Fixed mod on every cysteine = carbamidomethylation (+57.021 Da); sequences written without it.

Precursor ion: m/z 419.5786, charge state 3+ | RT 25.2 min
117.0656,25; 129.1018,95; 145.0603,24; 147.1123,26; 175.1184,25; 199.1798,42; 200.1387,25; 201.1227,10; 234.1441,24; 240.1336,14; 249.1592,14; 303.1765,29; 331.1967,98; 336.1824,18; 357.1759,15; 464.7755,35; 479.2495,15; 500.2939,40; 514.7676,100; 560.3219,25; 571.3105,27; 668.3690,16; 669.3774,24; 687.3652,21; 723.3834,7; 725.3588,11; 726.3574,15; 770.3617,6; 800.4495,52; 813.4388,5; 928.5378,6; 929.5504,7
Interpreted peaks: 117.0656 is a2, 129.1018 is y1-H2O, 145.0603 is b2, 147.1123 is y1, 200.1387 is internal-AK, 201.1227 is internal-SL, 234.1441 is y2, 240.1336 is b3-H2O, 331.1967 is y3, 357.1759 is internal-LDQ, 464.7755 is y8²⁺, 500.2939 is y9²⁺, 687.3652 is y6, 800.4495 is y7, 813.4388 is b8, 928.5378 is y8
Suggested sequence: GSLAKLDQLPSK
Confidence: confident, 99%
Other possibilities: -
Modifications: none; Formula: C55H97N15O18; Matched intensity: 58%; Protein: Decaprenylphosphoryl-beta-D-ribose oxidase (dprE1, A0R607)

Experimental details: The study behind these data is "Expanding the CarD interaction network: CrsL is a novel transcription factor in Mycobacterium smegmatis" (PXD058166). Source species: Mycolicibacterium smegmatis. Sample details: material: cells; genotype: ApeB-FLAG; treatment: anhydrotetracycline induction; dose: 10 ng/mL anhydrotetracycline; time: stationary phase (24 h); medium: Middlebrook 7H9 with 0.2% glycerol and 0.05% Tween 80; extract: anti-FLAG immunoprecipitation eluate. The proteins had been digested by trypsin. The fragmentation method was HCD, and the measurements were made on Orbitrap Fusion Lumos.